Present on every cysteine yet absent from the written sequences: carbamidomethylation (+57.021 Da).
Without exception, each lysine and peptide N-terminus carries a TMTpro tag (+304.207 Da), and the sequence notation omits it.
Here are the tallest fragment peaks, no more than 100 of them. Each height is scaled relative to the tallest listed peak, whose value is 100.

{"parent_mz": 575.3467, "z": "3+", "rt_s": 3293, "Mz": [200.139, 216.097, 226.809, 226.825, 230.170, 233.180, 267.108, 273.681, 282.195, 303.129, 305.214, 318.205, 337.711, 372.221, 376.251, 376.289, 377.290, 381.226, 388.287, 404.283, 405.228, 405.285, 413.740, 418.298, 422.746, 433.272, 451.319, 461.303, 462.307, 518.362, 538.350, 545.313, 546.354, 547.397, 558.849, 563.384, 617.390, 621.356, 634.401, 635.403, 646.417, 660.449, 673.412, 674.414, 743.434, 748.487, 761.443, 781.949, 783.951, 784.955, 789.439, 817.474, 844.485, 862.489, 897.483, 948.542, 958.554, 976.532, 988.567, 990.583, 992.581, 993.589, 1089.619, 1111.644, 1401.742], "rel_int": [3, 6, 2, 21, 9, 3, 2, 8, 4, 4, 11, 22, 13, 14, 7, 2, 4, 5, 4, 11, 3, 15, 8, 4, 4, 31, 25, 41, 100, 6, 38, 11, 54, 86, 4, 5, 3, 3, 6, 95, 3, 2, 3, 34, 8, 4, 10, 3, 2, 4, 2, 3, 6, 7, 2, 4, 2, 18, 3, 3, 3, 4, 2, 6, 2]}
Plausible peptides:
- AGLQSTNLPSK (99%)
Molecular formula: C63[13C]14H132N16[15N]4O23; Precursor mass error: +3.3 ppm; Intensity explained: 47%; Cleavages seen: 10 of 10; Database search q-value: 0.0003; Source protein: Fibronectin type-III domain-containing protein (Bd3028, Q6MIW7); Protein's organism: Bdellovibrio bacteriovorus; Precursor neutral mass: 1723.018 Da; Stretches of unproven order: none
Peak labels: 635.403 y3, 546.354 b3, 538.350 y2, 674.414 b4, 433.272 b2, 451.319 y1, 318.205 y3^2+, 976.532 b7, 305.214 whole tag, 761.443 b5, 743.434 b5-H2O, 376.251 b1, 862.489 b6, 844.485 b6-H2O, 216.097 int QS, 518.362 a3, 748.487 y4, 948.542 a7, 303.129 int STN, 646.417 a4, 617.390 y3-H2O, 1089.619 b8

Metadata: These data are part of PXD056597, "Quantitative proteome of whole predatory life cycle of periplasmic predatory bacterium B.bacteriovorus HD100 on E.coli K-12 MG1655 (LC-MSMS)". The specimen is from Bdellovibrio bacteriovorus HD100. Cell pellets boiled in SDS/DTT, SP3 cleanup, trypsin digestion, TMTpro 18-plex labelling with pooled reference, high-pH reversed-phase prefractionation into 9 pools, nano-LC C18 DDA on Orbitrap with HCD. Sample details: strain: HD100 and K-12 MG1655; material: cell pellet; genotype: wild type; medium: Ca/HEPES buffer. Proteolytic enzyme: trypsin. Instrument: Orbitrap Fusion Lumos.